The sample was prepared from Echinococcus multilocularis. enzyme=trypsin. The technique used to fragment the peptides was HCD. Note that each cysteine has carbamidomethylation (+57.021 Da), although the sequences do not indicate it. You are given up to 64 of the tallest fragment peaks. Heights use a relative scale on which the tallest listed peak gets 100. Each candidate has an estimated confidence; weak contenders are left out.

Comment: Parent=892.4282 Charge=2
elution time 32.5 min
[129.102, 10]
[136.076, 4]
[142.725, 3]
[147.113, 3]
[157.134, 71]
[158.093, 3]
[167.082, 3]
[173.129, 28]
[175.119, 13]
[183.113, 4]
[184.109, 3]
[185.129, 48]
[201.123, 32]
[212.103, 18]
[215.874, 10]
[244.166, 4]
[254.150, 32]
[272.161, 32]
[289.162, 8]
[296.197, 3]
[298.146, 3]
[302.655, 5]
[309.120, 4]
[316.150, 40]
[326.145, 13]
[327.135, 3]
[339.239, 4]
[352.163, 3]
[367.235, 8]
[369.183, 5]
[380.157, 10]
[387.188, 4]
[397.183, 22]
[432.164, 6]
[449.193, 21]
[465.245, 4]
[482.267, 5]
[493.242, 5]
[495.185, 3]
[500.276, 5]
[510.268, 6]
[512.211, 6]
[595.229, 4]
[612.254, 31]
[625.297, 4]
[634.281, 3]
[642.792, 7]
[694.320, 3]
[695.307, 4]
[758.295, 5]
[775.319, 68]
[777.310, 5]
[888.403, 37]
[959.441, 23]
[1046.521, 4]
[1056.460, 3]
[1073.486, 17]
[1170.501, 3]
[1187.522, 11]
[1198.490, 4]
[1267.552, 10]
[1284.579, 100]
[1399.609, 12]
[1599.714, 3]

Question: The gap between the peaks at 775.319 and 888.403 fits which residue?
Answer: For a gap of 113.084, the match is leucine or isoleucine (L/I), with residue mass 113.084.

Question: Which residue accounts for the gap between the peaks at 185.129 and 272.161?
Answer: The separation is 87.032, consistent with serine (S) at residue mass 87.032.

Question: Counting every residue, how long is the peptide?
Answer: It contains 15 residues.

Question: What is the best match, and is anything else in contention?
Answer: AISLDPNNAIYYCNR [confident]

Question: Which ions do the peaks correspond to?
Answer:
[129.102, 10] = none
[136.076, 4] = Y immonium
[142.725, 3] = none
[147.113, 3] = none
[157.134, 71] = a2
[158.093, 3] = y1-NH3
[167.082, 3] = none
[173.129, 28] = internal-IS-CO
[175.119, 13] = y1
[183.113, 4] = internal-IS-H2O
[184.109, 3] = internal-PN-CO
[185.129, 48] = b2
[201.123, 32] = internal-IS
[212.103, 18] = internal-PN
[215.874, 10] = none
[244.166, 4] = a3
[254.150, 32] = b3-H2O
[272.161, 32] = b3
[289.162, 8] = y2
[296.197, 3] = none
[298.146, 3] = none
[302.655, 5] = none
[309.120, 4] = none
[316.150, 40] = internal-SLD
[326.145, 13] = internal-PNN
[327.135, 3] = internal-YY
[339.239, 4] = none
[352.163, 3] = none
[367.235, 8] = b4-H2O
[369.183, 5] = none
[380.157, 10] = none
[387.188, 4] = none
[397.183, 22] = internal-PNNA
[432.164, 6] = y3-NH3
[449.193, 21] = y3
[465.245, 4] = none
[482.267, 5] = none
[493.242, 5] = none
[495.185, 3] = none
[500.276, 5] = b5
[510.268, 6] = internal-PNNAI
[512.211, 6] = none
[595.229, 4] = y4-NH3
[612.254, 31] = y4
[625.297, 4] = none
[634.281, 3] = y10-NH3^2
[642.792, 7] = y10^2
[694.320, 3] = none
[695.307, 4] = none
[758.295, 5] = y5-NH3
[775.319, 68] = y5
[777.310, 5] = none
[888.403, 37] = y6
[959.441, 23] = y7
[1046.521, 4] = none
[1056.460, 3] = y8-NH3
[1073.486, 17] = y8
[1170.501, 3] = y9-NH3
[1187.522, 11] = y9
[1198.490, 4] = none
[1267.552, 10] = y10-NH3
[1284.579, 100] = y10
[1399.609, 12] = y11
[1599.714, 3] = y13